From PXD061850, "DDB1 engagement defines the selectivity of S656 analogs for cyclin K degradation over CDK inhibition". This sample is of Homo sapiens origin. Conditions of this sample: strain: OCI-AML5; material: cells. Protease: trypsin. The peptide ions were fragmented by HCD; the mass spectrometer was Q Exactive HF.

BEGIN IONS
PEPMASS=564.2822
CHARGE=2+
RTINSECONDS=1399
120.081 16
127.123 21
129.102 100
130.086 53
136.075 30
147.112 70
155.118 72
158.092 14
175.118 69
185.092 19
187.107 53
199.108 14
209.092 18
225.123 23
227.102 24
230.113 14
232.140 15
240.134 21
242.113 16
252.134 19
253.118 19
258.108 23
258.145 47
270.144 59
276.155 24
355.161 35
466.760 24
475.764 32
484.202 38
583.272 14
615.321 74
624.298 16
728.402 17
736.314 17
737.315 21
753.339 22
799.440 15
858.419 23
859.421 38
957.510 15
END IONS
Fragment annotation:
127.123 a1
129.102 y1-H2O
130.086 y1-NH3
147.112 y1
155.118 b1
252.134 b2-H2O
253.118 b2-NH3
258.145 y2-H2O
270.144 b2
276.155 y2
355.161 internal PEQ
484.202 internal PEQE
583.272 internal PEQEV
624.298 b5
736.314 b6-NH3
753.339 b6
858.419 y7
Top hit: [+26.0157]-KDPEQEVEK (0.85)
Theoretical neutral mass: 1126.5506 Da
Error: -0.7 ppm
Intensity explained: 52%
Measured neutral mass: 1126.550 Da
Order not shown by the fragments: P3-Q5